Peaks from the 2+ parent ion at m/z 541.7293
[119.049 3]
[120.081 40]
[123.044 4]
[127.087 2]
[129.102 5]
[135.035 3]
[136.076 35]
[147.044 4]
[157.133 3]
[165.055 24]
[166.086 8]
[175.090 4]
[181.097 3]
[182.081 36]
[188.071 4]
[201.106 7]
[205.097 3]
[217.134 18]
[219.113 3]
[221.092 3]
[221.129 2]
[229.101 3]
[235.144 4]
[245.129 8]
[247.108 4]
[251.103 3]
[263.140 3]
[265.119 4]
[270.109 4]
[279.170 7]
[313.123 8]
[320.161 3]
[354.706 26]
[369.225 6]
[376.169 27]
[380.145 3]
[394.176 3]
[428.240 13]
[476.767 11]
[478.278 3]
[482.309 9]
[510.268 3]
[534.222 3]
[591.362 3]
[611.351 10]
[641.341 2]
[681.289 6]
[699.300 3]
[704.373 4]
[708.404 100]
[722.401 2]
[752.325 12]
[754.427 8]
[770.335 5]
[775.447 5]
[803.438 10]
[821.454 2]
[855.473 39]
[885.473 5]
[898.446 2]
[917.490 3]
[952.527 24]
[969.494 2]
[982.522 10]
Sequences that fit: {"ATDYTFAMY": "good, 90%"}
Modified residues: none | Formula: C50H67N9O16S | Monoisotopic mass: 1081.4426 Da | Mass error: +1.3 ppm | Share of listed intensity explained: 25% | Bond coverage: 3 of 8 | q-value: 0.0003 | Source protein: G1/S-specific cyclin-D3 (CCND3, P30281) | Residues: 190-198 | Taxon: Homo sapiens | Neutral mass: 1081.444 Da | Stretches of unproven order: A1-F6
Ion assignments: 120.08 imm F | 136.08 imm Y | 182.08 y1 | 270.11 b3-H2O | 313.12 y2 | 320.16 TFA internal | 380.15 TDY internal | 534.22 b5-H2O | 681.29 b6-H2O | 699.30 b6 | 752.33 b7-H2O | 770.34 b7
Likely also present: MPFPELPRP, charge 2, m/z 542.29; its peaks: 229.10 b2 | 369.23 y3 | 376.17 b3 | 482.31 y4 | 611.35 y5 | 708.40 y6 | 855.47 y7 | 952.53 y8

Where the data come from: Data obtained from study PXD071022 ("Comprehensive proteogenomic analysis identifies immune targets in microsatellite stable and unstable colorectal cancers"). The sample analysed here came from Homo sapiens. Experimental condition: material: primary tumor tissue (colon); clinical group: colorectal adenocarcinoma; extract: HLA class I peptides (W6/32 immunoprecipitation). The peptides went into the measurement without being digested by a protease. Note that the instrument was Orbitrap Ascend.